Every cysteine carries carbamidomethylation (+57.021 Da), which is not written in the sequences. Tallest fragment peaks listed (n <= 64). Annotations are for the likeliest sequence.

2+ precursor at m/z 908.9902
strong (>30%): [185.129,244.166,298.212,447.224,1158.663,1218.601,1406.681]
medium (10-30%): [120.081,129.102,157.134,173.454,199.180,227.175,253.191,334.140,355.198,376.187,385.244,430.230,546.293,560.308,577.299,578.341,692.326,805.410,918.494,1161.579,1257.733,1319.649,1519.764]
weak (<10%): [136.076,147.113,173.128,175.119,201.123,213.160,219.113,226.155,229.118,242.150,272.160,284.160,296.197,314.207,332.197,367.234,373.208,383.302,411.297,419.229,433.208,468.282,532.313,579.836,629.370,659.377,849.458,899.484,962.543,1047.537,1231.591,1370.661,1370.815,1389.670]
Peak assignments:
y1+ +K	147.113
y2+ +P	244.166
y3+ +E	373.208
y4+ +G	430.230
y5+ +F	577.299
y6+ +D	692.326
y7+ +L	805.410
y8+ +I	918.494
y9+ +E	1047.537
y10+ +N	1161.579
y11+ +G	1218.601
y12+ +T	1319.649
y13+ +S	1406.681
y14+ +L	1519.764
b2+ +IA	185.129
b3+ +I	298.212
b4+ +L	411.297
b9+	899.484
y1-H2O+	129.102
y2-H2O+	226.155
y3-H2O+	355.198
a2+	157.134
a4+	383.302
int. LS-CO	173.128
int. IL-CO	199.180
int. LS	201.123
int. IL	227.175
int. LD	229.118
int. ILS-H2O	296.197
int. ILS	314.207
int. FGE	334.140
int. LDF	376.187
int. AILS	385.244
int. LDFG	433.208
Imm-F	120.081
Rank 1: IAILSTGNEILDFGEPK 0.99
Formula: C82H133N19O27
Mass error: +2.2 ppm
Bond coverage: 15 of 16
From protein: Molybdopterin molybdenumtransferase (moeA, A0AA86AQZ8)
Position in protein: 177-193
Precursor neutral mass: 1815.966 Da

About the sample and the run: The study's record names Sulfurospirillum multivorans and Sulfurospirillum cavolei NBRC 109482. Experimental condition: material: cells; extract: crude extract, short SDS gel cleanup. Protease for the digest: trypsin. The mass spectrometer used was Orbitrap Fusion, with HCD as the fragmentation method.